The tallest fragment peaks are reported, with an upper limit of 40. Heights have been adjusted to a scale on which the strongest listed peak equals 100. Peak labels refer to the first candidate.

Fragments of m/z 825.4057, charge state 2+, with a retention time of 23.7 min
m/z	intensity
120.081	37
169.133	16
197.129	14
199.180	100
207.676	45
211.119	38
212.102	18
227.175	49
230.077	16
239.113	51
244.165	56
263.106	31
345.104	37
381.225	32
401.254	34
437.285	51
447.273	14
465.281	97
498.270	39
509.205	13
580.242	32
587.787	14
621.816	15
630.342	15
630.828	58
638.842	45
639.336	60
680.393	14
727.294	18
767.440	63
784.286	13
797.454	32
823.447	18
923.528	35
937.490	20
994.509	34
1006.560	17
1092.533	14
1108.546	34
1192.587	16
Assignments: 244.165: y2; 381.225: y3; 767.440: y7; 923.528: y9; 509.205: b4; 580.242: b5; 1006.560: y10-CH4SO; 447.273: VIHP internal; 120.081: immonium F
First choice: LPFC[Trioxidation]AM[Oxidation]GVSSVIHPK, 0.85
PTMs: trioxidation on C4 and oxidation on M6
Formula: C72H116N18O22S2
Theoretical neutral mass: 1648.7953 Da
Precursor error: +0.9 ppm
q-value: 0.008
Residues whose order the peaks leave open: L1-C4, G7-V8, S9-I12, P14-K15

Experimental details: The sample is from Homo sapiens. Sample conditions: strain: HEK293T; material: cells (immunoprecipitate gel band); extract: anti-FLAG immunoprecipitation. Protein cleavage by trypsin. For these measurements the instrument was Q Exactive HF and fragmentation was done by HCD.